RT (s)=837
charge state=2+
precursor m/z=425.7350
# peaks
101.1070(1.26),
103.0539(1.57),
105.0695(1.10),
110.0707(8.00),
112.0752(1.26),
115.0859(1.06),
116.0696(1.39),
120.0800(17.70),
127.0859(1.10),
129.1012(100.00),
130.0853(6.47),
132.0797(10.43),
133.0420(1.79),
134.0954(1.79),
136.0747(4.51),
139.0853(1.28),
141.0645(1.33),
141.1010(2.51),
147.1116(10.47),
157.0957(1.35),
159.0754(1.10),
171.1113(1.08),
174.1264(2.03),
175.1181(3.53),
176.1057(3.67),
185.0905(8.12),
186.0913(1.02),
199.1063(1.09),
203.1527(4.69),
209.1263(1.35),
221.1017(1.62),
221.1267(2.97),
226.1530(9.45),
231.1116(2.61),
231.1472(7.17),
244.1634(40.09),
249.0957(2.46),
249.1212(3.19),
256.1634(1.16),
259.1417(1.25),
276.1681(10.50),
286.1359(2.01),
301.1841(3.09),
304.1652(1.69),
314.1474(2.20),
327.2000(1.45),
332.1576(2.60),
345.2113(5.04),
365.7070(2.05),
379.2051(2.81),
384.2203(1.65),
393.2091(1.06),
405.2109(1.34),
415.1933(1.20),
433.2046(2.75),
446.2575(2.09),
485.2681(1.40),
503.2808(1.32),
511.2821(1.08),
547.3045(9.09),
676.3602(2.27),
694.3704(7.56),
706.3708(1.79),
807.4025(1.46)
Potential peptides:
1) (+57.02)-VFTTTPK [probable, 90%]
Modified residues: carbamidomethylation on the N-terminus; Molecular formula: C39H63N9O12; Monoisotopic mass: 849.4596 Da; Precursor error: -4.9 ppm; Intensity explained: 69%; Cleavages seen: 6 of 6; Protein: Small ribosomal subunit protein uS12 (rpsL, P0A4A3)
Assigned peaks: {"y(1)": 147.11, "y(2)": 244.16, "y(3)": 345.21, "y(4)": 446.26, "y(5)": 547.30, "y(6)": 694.37, "b(1)": 157.10, "b(2)": 304.17, "b(3)": 405.21, "y(1)-NH3": 130.09, "y(2)-H2O": 226.15, "y(3)-H2O": 327.20, "y(6)-H2O": 676.36, "a(1)": 129.10, "a(2)": 276.17, "int(TP-CO)": 171.11, "int(TP)": 199.11, "int(FT-CO)": 221.13, "int(FT-H2O)": 231.11, "int(FT)": 249.12, "Imm-K": 101.11, "Imm-F": 120.08}

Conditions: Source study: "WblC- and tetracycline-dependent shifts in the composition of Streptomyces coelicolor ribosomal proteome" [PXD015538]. Sampled organism(s): Streptomyces coelicolor A3(2). Sample details: strain: A3(2); material: 70S ribosome fraction; genotype: wild type; treatment: untreated. Digested with trypsin. Spectra were acquired by HCD fragmentation; the instrument was Q Exactive.